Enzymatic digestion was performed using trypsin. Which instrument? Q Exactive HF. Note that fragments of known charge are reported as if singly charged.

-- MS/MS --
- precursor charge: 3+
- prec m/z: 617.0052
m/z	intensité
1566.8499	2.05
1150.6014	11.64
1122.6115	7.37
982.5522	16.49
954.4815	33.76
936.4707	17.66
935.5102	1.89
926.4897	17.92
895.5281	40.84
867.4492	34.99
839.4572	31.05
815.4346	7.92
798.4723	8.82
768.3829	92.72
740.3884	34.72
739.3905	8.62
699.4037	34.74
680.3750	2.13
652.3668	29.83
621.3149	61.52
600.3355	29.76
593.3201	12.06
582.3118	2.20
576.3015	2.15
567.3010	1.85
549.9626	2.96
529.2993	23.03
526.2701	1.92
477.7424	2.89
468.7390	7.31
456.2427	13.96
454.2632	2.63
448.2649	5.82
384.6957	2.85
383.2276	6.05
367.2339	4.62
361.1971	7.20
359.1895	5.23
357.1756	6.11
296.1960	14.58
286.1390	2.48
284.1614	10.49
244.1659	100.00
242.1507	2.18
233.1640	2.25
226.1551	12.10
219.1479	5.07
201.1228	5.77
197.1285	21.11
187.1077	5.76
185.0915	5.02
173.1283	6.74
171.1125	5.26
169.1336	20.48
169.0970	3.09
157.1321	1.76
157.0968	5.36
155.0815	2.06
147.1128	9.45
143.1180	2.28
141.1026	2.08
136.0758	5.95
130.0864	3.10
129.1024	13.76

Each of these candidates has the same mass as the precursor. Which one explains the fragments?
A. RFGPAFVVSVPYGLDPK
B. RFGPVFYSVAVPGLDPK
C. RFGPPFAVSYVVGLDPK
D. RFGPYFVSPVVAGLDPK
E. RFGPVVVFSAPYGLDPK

D, RFGPYFVSPVVAGLDPK. Ion types: b and y; matched: 5 for A, 11 for B, 5 for C, 19 for D and 5 for E.

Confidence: 0.99
Peak annotations:
y1	147.1128
y2	244.1659
y3	359.1895
y5	529.2993
y6	600.3355
y7	699.4037
y8	798.4723
y9	895.5281
y9²⁺	448.2649
y10	982.5522
b3	361.1971
b5	621.3149
b6	768.3829
b6²⁺	384.6957
b7	867.4492
b8	954.4815
b8²⁺	477.7424
b9²⁺	526.2701
b10	1150.6014
y1-H2O	129.1024
y1-NH3	130.0864
y2-H2O	226.1551
y4-H2O	454.2632
b8-H2O	936.4707
b8-H2O²⁺	468.7390
b10-NH3²⁺	567.3010
b13-H2O²⁺	680.3750
a5	593.3201
a6	740.3884
a7	839.4572
a8	926.4897
a10	1122.6115
internal VA-CO	143.1180
internal GP	155.0815
internal SP-CO	157.0968
internal VS-H2O	169.0970
internal PV-CO	169.1336
internal VA	171.1125
internal SP	185.0915
internal VS	187.1077
internal PV	197.1285
internal AGL	242.1507
internal VSP	284.1614
internal GLD	286.1390
internal PVV	296.1960
internal AGLD	357.1756
internal PVVA	367.2339
internal VSPV	383.2276
Y immonium	136.0758